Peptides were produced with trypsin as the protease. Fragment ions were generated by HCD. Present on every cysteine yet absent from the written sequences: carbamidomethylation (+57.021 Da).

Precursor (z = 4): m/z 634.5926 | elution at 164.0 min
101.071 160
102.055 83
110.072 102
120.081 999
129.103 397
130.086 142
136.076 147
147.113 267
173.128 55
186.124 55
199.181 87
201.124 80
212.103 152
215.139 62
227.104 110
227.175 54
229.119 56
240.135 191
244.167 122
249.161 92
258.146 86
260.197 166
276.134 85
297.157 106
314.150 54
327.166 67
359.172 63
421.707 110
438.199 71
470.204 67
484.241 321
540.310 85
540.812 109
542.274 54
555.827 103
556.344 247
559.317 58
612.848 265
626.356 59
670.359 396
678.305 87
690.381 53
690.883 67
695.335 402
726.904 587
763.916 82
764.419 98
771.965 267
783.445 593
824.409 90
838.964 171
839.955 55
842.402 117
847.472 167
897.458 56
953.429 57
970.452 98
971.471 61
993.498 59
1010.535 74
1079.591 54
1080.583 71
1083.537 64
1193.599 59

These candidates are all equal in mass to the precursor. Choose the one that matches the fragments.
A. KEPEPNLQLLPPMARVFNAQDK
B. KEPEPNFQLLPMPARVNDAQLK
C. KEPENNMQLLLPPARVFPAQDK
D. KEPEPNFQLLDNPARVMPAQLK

Select D (KEPEPNFQLLDNPARVMPAQLK).

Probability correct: 99%
Peak assignments:
  101.07 immonium Q
  102.06 immonium E
  120.08 immonium F
  129.10 y1-H2O
  130.09 y1-NH3
  147.11 y1
  199.18 int. LL-CO
  201.12 int. LD-CO
  212.10 int. PN
  227.10 int. EP
  227.18 int. LL
  229.12 int. LD
  240.14 b2-H2O
  258.15 b2
  260.20 y2
  276.13 int. FQ
  297.16 int. PAQ
  359.17 int. PNF
  421.71 b7++
  438.20 int. PEPN
  484.24 b4
  542.27 b9++
  555.83 y10++
  556.34 y5
  612.85 y11++
  670.36 y12++
  678.31 b6-NH3
  695.34 b6
  726.90 y13++
  783.45 y14++
  838.96 y15-NH3++
  842.40 b7
  847.47 y15++
  953.43 b8-NH3
  970.45 b8
  1083.54 b9